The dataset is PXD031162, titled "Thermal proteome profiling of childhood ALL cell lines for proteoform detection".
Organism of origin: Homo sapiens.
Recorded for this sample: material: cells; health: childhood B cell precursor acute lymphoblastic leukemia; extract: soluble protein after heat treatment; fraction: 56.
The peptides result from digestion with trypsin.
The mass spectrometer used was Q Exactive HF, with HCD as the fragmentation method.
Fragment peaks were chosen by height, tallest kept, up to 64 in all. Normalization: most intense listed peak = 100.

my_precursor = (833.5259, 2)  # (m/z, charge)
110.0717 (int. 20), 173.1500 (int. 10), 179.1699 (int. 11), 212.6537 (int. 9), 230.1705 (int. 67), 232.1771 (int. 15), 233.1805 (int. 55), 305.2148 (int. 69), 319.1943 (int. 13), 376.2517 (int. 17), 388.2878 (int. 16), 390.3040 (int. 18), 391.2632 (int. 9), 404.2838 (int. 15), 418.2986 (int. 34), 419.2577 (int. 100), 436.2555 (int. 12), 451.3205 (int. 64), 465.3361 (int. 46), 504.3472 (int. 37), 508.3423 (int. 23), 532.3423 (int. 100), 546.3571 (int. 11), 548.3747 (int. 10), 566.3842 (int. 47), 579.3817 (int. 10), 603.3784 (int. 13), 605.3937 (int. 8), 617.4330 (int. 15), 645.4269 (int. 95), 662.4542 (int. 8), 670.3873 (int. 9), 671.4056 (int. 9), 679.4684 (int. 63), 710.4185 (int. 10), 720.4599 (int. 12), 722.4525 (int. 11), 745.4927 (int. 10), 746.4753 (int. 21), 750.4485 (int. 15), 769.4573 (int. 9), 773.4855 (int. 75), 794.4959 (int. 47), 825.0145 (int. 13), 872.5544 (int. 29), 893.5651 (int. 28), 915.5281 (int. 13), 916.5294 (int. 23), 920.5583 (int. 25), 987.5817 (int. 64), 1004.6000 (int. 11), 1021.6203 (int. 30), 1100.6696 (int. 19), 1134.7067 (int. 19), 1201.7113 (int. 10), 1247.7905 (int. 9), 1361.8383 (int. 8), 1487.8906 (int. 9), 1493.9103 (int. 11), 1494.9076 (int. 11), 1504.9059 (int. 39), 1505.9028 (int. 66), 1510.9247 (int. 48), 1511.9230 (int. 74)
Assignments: none
Top hit: unidentified
Precursor neutral mass: 1665.037 Da